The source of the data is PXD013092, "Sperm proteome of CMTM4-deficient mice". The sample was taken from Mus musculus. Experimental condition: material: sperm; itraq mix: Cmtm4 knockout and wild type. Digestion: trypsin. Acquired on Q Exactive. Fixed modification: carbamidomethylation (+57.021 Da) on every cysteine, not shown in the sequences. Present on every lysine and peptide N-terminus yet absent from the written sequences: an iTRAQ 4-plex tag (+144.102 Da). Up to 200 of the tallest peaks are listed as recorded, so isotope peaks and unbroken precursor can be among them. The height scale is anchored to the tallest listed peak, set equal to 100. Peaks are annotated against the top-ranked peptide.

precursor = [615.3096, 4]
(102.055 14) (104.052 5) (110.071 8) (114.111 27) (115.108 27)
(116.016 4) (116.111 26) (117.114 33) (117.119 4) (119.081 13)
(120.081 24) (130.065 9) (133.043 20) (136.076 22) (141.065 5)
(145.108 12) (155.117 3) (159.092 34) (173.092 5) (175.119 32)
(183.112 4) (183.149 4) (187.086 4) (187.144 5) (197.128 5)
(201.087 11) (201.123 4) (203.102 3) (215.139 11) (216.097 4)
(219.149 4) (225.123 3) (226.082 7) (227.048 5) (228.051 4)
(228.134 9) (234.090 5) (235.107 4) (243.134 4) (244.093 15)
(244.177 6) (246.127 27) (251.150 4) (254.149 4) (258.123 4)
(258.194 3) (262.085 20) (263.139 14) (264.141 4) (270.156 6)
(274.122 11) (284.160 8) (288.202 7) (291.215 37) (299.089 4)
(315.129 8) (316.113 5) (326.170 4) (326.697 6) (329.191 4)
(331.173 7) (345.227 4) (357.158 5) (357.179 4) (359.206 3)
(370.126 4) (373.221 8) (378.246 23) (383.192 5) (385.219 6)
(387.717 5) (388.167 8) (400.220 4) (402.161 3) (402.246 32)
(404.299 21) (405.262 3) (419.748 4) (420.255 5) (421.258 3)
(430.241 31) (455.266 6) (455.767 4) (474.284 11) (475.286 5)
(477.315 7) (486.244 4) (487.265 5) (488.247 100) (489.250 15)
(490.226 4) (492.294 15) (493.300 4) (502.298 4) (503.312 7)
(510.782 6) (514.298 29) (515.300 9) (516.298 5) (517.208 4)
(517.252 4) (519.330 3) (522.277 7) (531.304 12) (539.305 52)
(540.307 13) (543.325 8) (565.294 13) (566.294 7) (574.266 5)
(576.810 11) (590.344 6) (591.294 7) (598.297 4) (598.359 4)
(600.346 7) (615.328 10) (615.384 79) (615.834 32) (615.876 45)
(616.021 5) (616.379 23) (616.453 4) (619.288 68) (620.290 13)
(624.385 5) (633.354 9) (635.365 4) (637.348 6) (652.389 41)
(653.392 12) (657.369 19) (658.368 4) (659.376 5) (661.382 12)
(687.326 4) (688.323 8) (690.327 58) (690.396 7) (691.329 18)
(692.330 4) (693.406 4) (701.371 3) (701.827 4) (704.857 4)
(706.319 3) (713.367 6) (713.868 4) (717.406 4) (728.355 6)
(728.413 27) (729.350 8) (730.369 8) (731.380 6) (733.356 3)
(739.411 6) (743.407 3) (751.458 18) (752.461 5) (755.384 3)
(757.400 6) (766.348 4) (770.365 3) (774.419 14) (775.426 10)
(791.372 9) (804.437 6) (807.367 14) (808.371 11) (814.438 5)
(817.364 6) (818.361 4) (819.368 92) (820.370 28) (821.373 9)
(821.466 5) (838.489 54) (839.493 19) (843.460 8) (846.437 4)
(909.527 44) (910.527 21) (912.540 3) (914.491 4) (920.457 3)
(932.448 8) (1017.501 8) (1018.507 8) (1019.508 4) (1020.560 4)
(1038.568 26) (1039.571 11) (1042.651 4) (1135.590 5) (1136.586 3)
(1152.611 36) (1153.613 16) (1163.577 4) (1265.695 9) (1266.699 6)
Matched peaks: 102.055 [immonium E], 104.052 [immonium M], 110.071 [immonium H], 114.111 [tag reporter], 115.108 [tag reporter], 116.111 [tag reporter], 117.114 [tag reporter], 117.119 [tag reporter], 133.043 [immonium C(cam)], 145.108 [cleaved tag], 173.092 [internal AE-CO], 175.119 [y1], 187.144 [internal LT-CO], 197.128 [internal LT-H2O], 201.087 [internal AE], 215.139 [internal LT], 216.097 [internal NE-CO], 225.123 [internal EL-H2O], 226.082 [internal NE-H2O], 228.134 [internal LN], 234.090 [internal TC-CO], 243.134 [internal EL], 244.093 [internal NE], 244.177 [b1], 246.127 [internal CL-CO], 251.150 [internal LH], 262.085 [internal TC], 270.156 [y4²⁺], 274.122 [internal CL], 288.202 [y2], 315.129 [internal NEA], 326.697 [y5²⁺], 345.227 [a2], 357.179 [internal LNE], 373.221 [b2], 385.219 [y3-NH3], 388.167 [internal CLN], 402.161 [internal NEAS], 402.246 [y3], 419.748 [y7²⁺], 455.266 [y8²⁺], 455.767 [y8²⁺ M+1], 488.247 [b3], 489.250 [b3 M+1], 510.782 [y9-H2O²⁺], 517.208 [internal CLNE], 522.277 [y4-NH3], 539.305 [y4], 540.307 [y4 M+1], 576.810 [y10²⁺], 591.294 [a4], 619.288 [b4], 620.290 [b4 M+1], 633.354 [y11²⁺], 635.365 [y5-NH3], 652.389 [y5], 653.392 [y5 M+1], 690.327 [b5], 691.329 [b5 M+1], 692.330 [b5 M+2], 704.857 [y12-NH3²⁺], 713.367 [y12²⁺], 713.868 [y12²⁺ M+1], 751.458 [y6], 752.461 [y6 M+1], 755.384 [y13-NH3²⁺], 791.372 [a6], 819.368 [b6], 820.370 [b6 M+1], 821.373 [b6 M+2], 821.466 [y7-NH3], 838.489 [y7], 839.493 [y7 M+1], 909.527 [y8], 910.527 [y8 M+1], 932.448 [b7], 1020.560 [y9-H2O], 1038.568 [y9], 1039.571 [y9 M+1], 1135.590 [y10-NH3], 1136.586 [y10-NH3 M+1], 1152.611 [y10], 1153.613 [y10 M+1], 1265.695 [y11], 1266.699 [y11 M+1]
Sequence: VEDMAELTCLNEASVLHNLR
How sure: very strong
Modified residues: only the fixed ones; Molecular formula: C100[13C]3H172N29[15N]O35S2; Theoretical neutral mass: 2457.2114 Da; Precursor mass error: -0.8 ppm; Matched intensity: 57%; Cleavages seen: 19 of 19; Source protein: Myosin-11 (Myh11, O08638); Protein positions: 87-106; Precursor neutral mass: 2457.209 Da; Residues whose order the peaks leave open: none